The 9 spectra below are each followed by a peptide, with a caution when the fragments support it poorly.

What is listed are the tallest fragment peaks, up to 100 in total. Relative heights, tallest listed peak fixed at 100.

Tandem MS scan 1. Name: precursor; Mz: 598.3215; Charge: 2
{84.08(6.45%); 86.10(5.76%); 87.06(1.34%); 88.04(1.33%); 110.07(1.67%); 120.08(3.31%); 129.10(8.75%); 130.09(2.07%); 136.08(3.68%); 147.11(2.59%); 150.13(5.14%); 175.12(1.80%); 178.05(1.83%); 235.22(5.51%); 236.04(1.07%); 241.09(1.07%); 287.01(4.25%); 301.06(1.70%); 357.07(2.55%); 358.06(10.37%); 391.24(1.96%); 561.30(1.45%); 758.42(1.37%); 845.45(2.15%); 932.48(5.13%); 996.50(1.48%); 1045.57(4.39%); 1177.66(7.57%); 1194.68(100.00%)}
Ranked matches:
1. KAFELDTPFK: 0.90
Fragment matches: 84.08 [immonium K-NH3]; 86.10 [immonium L/I]; 88.04 [immonium D]; 120.08 [immonium F]; 129.10 [y1-H2O]; 130.09 [y1-NH3]; 147.11 [y1]; 391.24 [y3]; 996.50 [y8]

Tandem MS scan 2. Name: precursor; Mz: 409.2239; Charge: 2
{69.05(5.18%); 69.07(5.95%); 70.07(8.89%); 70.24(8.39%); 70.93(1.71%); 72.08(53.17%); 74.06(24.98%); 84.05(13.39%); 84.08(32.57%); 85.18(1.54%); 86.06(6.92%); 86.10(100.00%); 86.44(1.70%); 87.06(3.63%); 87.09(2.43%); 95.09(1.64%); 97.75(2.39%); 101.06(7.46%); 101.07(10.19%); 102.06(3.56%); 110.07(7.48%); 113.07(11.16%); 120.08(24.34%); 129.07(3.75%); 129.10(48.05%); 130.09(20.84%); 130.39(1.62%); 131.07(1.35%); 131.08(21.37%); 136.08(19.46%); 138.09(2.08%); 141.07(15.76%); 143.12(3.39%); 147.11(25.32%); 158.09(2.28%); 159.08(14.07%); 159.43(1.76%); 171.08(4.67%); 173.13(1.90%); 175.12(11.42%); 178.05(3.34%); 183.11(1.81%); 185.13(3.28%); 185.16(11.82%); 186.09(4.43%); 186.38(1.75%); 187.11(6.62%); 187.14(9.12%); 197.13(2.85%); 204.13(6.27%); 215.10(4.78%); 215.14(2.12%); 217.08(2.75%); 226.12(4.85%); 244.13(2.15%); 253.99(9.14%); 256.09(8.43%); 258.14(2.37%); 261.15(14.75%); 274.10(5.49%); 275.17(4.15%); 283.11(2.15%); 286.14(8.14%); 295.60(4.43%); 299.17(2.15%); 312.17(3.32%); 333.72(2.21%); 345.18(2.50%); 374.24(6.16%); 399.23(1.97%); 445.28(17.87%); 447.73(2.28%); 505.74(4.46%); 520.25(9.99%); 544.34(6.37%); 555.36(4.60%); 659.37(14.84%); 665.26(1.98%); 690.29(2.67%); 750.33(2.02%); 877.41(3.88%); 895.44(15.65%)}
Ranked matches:
1. GTDVALNK: 0.99
Fragment matches: 72.08 [immonium V]; 74.06 [immonium T]; 84.08 [immonium K-NH3]; 86.10 [immonium L/I]; 87.06 [immonium N]; 129.10 [y1-H2O]; 130.09 [y1-NH3]; 131.08 [a2]; 141.07 [b2-H2O]; 147.11 [y1]; 159.08 [b2]; 185.13 [int(AL)]; 187.11 [int(DV-CO)]; 215.10 [int(DV)]; 217.08 [int(TD)]; 244.13 [y2-NH3]; 256.09 [b3-H2O]; 261.15 [y2]; 274.10 [b3]; 286.14 [int(DVA)]; 299.17 [int(ALN)]; 374.24 [y3]; 445.28 [y4]; 544.34 [y5]; 659.37 [y6]

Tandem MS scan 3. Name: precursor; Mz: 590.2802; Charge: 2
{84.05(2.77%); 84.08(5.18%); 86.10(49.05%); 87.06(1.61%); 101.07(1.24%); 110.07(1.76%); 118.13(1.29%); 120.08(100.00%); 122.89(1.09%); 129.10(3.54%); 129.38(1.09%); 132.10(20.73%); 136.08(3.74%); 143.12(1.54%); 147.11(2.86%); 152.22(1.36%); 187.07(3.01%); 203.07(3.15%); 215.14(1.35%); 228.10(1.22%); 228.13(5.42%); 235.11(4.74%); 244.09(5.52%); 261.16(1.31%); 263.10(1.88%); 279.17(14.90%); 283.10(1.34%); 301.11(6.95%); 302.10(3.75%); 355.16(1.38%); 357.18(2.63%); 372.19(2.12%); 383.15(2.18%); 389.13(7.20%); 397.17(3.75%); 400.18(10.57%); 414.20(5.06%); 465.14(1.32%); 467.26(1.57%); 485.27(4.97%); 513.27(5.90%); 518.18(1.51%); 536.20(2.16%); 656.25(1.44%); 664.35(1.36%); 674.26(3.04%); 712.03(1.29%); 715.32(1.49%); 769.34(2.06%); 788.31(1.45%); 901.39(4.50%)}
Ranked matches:
1. INEGVSDADFL: 0.99
Fragment matches: 84.05 [immonium E-H2O]; 86.10 [immonium L/I]; 87.06 [immonium N]; 120.08 [immonium F]; 132.10 [y1]; 187.07 [int(EG)]; 203.07 [int(SD)]; 228.13 [b2]; 235.11 [int(DF-CO)]; 244.09 [int(NE)]; 263.10 [int(DF)]; 279.17 [y2]; 283.10 [int(NEG-H2O)]; 301.11 [int(NEG)]; 357.18 [b3]; 389.13 [int(SDAD)]; 397.17 [b4-NH3]; 400.18 [int(NEGV)]; 414.20 [b4]; 485.27 [a5]; 513.27 [b5]; 901.39 [b9]

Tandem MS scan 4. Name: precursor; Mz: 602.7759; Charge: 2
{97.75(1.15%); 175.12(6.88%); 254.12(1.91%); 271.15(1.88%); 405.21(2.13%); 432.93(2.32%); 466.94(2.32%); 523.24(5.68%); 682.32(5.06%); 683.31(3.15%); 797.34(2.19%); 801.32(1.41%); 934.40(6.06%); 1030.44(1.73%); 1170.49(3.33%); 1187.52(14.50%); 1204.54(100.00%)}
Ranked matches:
1. NRHDYNTER: 0.99
Fragment matches: 175.12 [y1]; 254.12 [b2-NH3]; 271.15 [b2]; 405.21 [y3]; 523.24 [b4]; 682.32 [y5]; 797.34 [y6]; 934.40 [y7]; 1030.44 [b8]; 1204.54 [p]

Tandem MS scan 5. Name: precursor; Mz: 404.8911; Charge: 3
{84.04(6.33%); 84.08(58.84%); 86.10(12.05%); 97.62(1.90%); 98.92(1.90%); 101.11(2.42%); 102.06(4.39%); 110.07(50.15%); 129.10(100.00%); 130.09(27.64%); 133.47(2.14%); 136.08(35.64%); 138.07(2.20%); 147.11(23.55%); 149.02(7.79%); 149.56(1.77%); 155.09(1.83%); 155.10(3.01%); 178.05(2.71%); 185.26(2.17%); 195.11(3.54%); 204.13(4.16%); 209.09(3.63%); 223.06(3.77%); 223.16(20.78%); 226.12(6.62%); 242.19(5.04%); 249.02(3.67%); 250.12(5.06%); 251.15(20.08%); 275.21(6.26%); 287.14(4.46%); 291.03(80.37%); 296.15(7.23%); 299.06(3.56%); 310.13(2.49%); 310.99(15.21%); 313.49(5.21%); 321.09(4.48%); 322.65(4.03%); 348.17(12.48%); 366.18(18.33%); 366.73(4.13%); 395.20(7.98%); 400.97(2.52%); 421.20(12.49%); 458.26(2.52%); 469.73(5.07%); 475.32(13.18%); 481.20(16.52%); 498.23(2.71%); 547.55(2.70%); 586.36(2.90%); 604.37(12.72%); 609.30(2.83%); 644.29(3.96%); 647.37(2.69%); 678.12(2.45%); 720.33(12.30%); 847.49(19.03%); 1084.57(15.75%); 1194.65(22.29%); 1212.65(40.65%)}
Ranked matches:
1. HIDDKESLKK: 0.99
Fragment matches: 84.04 [immonium E-H2O]; 84.08 [immonium K-NH3]; 86.10 [immonium L/I]; 101.11 [immonium K]; 102.06 [immonium E]; 110.07 [immonium H]; 129.10 [y1-H2O]; 130.09 [y1-NH3]; 147.11 [y1]; 223.16 [a2]; 251.15 [b2]; 275.21 [y2]; 296.15 [b5-H2O++]; 348.17 [b3-H2O]; 366.18 [b3]; 366.73 [y6++]; 458.26 [int(KESL)]; 469.73 [b8++]; 475.32 [y4]; 481.20 [b4]; 586.36 [y5-H2O]; 604.37 [y5]; 609.30 [b5]; 720.33 [b6-H2O]; 847.49 [y7]; 1212.65 [p]

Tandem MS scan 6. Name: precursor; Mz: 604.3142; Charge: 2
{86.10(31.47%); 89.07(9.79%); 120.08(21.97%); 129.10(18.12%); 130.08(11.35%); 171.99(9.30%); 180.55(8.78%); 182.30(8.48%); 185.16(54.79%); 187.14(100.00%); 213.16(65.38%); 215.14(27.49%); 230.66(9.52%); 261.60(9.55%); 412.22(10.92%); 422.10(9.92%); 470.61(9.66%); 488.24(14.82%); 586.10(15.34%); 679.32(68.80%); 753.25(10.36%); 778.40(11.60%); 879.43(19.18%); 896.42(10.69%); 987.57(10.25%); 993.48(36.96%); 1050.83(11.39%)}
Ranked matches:
1. TLNTVTTSADGK: 0.90
Fragment matches: 86.10 [immonium L/I]; 129.10 [y1-H2O]; 130.08 [y1-NH3]; 187.14 [a2]; 215.14 [b2]; 412.22 [b4-H2O]; 488.24 [y10-H2O++]; 679.32 [y7]; 879.43 [y9]; 993.48 [y10]

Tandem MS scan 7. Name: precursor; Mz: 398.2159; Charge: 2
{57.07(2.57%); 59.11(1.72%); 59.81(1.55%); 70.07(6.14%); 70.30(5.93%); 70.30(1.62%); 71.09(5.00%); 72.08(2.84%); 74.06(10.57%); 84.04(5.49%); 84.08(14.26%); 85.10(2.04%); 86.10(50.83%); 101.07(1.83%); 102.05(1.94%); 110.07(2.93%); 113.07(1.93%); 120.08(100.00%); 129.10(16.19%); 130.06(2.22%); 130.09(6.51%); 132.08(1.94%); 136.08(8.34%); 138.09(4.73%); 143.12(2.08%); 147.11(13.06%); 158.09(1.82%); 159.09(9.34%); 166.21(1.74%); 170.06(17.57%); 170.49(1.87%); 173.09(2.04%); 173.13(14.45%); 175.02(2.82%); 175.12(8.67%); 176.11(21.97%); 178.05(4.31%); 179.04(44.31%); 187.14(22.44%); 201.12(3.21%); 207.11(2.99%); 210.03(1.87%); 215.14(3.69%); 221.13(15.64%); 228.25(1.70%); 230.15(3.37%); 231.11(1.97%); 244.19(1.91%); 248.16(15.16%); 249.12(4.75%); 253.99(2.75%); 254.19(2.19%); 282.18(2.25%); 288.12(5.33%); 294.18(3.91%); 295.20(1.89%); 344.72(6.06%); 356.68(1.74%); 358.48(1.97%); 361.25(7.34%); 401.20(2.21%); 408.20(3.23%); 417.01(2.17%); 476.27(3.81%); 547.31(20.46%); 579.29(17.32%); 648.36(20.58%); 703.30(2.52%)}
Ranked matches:
1. FTADITK: 0.99
Fragment matches: 74.06 [immonium T]; 84.08 [immonium K-NH3]; 86.10 [immonium L/I]; 120.08 [immonium F]; 129.10 [y1-H2O]; 130.09 [y1-NH3]; 147.11 [y1]; 173.09 [int(TA)]; 187.14 [int(IT-CO)]; 215.14 [int(IT)]; 221.13 [a2]; 230.15 [y2-H2O]; 231.11 [b2-H2O]; 248.16 [y2]; 249.12 [b2]; 288.12 [int(TAD)]; 361.25 [y3]; 401.20 [int(TADI)]; 476.27 [y4]; 547.31 [y5]; 648.36 [y6]

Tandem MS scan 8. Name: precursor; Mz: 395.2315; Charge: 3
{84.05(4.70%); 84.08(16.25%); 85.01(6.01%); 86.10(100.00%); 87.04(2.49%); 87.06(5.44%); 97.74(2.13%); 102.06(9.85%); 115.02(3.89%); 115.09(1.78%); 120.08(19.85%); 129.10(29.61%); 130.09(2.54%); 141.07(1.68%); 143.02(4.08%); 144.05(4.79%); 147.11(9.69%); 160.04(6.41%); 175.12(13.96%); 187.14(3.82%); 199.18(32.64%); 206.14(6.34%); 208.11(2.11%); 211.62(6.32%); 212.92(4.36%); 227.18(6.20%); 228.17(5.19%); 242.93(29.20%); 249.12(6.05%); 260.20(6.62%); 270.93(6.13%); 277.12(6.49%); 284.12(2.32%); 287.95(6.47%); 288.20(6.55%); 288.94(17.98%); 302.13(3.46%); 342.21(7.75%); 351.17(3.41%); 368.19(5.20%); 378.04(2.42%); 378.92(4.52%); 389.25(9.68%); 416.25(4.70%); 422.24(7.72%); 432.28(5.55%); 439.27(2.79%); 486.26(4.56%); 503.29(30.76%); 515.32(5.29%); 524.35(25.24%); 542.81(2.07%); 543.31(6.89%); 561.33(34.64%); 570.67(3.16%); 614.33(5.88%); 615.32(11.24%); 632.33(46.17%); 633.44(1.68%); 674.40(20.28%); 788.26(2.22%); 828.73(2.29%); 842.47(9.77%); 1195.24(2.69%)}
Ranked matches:
1. VKNPLENTLR: 0.99
Fragment matches: 84.05 [immonium E-H2O]; 84.08 [immonium K-NH3]; 86.10 [immonium L/I]; 87.06 [immonium N]; 102.06 [immonium E]; 175.12 [y1]; 211.62 [b4-NH3++]; 228.17 [b2]; 288.20 [y2]; 342.21 [b3]; 389.25 [y3]; 422.24 [b4-NH3]; 439.27 [b4]; 486.26 [y4-NH3]; 503.29 [y4]; 542.81 [y9++]; 614.33 [y5-H2O]; 632.33 [y5]; 842.47 [y7]

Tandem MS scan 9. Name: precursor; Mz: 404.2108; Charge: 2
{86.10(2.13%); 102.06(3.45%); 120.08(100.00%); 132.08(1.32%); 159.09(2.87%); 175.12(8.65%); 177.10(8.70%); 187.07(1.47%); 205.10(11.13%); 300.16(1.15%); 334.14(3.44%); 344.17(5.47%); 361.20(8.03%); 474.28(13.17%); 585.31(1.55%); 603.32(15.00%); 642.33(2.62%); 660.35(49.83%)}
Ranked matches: no peptide assigned

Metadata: Taxon: Flavobacterium johnsoniae. Peptides were produced with trypsin as the protease. Tandem mass spectra were obtained on Q Exactive Plus. Fragment m/z values are singly charged equivalents where a charge could be assigned, and as recorded otherwise.